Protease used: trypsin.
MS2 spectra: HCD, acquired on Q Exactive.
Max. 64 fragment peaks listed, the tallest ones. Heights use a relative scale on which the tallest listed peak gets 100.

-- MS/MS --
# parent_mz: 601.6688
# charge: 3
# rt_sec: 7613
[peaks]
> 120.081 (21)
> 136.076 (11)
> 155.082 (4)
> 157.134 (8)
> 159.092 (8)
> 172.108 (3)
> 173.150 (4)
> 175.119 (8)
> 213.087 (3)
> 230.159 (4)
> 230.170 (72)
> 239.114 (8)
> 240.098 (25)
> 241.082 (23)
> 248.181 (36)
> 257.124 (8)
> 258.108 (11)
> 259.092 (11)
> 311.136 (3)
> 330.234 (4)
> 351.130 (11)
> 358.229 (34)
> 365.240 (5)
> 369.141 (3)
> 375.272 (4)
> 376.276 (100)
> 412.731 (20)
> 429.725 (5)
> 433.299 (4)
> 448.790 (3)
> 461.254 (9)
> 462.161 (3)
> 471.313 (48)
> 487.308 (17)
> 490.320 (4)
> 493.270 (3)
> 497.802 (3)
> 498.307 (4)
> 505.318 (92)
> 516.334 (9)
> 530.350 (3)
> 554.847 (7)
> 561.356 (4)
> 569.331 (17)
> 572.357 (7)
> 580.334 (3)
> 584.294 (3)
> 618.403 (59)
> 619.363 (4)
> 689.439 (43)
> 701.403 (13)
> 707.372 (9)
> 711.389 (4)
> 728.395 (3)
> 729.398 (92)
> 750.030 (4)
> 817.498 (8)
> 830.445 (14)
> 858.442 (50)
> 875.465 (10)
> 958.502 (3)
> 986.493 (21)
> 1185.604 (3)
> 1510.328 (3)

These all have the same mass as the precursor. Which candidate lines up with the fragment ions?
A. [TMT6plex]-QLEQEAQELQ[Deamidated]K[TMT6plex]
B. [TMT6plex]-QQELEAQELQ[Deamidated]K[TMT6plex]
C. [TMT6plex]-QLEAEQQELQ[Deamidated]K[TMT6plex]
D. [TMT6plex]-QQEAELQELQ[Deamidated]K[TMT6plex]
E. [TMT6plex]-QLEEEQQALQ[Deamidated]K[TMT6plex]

The answer is [TMT6plex]-QLEEEQQALQ[Deamidated]K[TMT6plex], option E. Matched b and y ions per candidate: 6 for A, 5 for B, 6 for C, 5 for D and 11 for E.

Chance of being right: 0.99
Fragment ions: 230.170 tag ion | 240.098 int(EQ-H2O) | 241.082 int(EE-H2O) | 257.124 int(QQ) | 258.108 int(EQ) | 259.092 int(EE) | 330.234 a1 | 358.229 b1 | 376.276 y1 | 471.313 b2 | 487.308 y2-H2O | 505.318 y2 | 572.357 a3 | 618.403 y3 | 689.439 y4 | 701.403 a4 | 711.389 b4-H2O | 729.398 b4 | 817.498 y5 | 830.445 a5 | 858.442 b5 | 958.502 a6 | 986.493 b6 | 1185.604 b8